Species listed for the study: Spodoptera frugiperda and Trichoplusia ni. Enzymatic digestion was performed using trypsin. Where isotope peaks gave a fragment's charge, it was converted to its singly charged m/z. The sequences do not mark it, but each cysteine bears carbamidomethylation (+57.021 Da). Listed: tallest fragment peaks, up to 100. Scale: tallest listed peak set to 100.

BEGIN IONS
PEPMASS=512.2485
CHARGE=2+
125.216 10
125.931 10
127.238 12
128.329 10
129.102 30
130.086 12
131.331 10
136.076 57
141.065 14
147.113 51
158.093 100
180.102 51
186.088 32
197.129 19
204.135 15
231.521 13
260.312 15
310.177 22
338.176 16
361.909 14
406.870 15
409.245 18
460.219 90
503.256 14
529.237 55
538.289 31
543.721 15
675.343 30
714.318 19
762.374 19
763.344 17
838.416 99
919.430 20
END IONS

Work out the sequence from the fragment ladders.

The precursor ion at m/z 512.2485 carries charge 2+, so its neutral mass is 1022.482 Da.

The y series goes from the C-terminus, and its starting value is water plus a proton (19.018):
y1 147.113: +128.095 = K
y2 310.177: +163.064 = Y
y3 409.245: +99.068 = V
y4 538.289: +129.044 = E
y5 675.343: +137.054 = H
y6 838.416: +163.073 = Y
Last y ion to whole peptide (MH+): 185.07 = tentatively A + N, or G + Q, order unknown

b series, N-terminal end first, starting from the mass of a proton (1.007):
b2 186.088: +185.081 = tentatively A + N, or G + Q, order unknown
b(n) 714.318: +528.230 = residues left unassigned
MH+ less water exceeds the last b ion by 291.16, corresponding to tentatively K + Y, order unknown

These steps get as far as [185.081 Da]YHEVYK, leaving the gaps open.

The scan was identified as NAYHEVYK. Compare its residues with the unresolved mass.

Gap 185.081 -> NA (185.080)
Total: 1022.482 Da calculated, 1022.482 Da from the precursor.

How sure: near certain
Fragment ions:
158.09 a2
838.42 y6
136.08 imm Y
529.24 int(YHEV)
147.11 y1
186.09 b2
538.29 y4
675.34 y5
129.10 y1-H2O
310.18 y2
714.32 b6
409.25 y3
338.18 y5^2
130.09 y1-NH3